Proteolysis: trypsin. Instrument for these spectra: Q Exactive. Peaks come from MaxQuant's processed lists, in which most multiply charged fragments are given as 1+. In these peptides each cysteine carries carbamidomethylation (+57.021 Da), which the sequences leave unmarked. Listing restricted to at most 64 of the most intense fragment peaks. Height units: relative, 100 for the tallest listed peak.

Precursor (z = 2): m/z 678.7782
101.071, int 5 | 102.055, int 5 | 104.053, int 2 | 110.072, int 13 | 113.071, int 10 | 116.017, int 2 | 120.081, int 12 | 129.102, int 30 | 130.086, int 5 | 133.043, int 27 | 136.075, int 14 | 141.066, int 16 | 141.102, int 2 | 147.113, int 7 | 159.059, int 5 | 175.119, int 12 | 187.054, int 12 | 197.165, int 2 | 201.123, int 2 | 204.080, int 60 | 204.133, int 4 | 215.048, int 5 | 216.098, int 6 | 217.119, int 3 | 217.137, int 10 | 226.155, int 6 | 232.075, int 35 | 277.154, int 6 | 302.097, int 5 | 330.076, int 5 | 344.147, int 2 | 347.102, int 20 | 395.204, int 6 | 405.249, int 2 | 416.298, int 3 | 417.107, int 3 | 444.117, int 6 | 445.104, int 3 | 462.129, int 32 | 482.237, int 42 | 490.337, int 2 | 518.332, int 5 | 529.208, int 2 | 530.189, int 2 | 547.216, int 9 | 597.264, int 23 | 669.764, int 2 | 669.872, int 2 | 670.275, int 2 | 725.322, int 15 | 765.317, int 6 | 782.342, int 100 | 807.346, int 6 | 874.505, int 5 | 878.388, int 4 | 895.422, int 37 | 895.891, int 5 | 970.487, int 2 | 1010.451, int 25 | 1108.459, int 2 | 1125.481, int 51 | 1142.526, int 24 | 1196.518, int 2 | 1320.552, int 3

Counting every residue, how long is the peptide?
It has 12 residues.

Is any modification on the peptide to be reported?
No reportable modification.

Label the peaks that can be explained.
y1 +R at 175.12, y3 +GY at 395.20, y4 +S at 482.24, y5 +D at 597.26, y6 +Q at 725.32, y7 +G at 782.34, y8 +L at 895.42, y9 +D at 1010.45, y10 +D at 1125.48, y11 +A at 1196.52, b2 +CA at 232.08, b3 +D at 347.10, b4 +D at 462.13, y7-NH3 at 765.32, y10-NH3 at 1108.46, b4-H2O at 444.12, a1 at 133.04, a2 at 204.08, internal ADD at 302.10, internal DDL at 344.15, imm(Q) at 101.07, imm(Y) at 136.08

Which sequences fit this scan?
1. CADDLGQDSGYR [99%]

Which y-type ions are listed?
y1, y3, y4, y5, y6, y7, y8, y9, y10 and y11.

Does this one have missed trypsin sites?
Zero.

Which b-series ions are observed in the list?
b2, b3 and b4.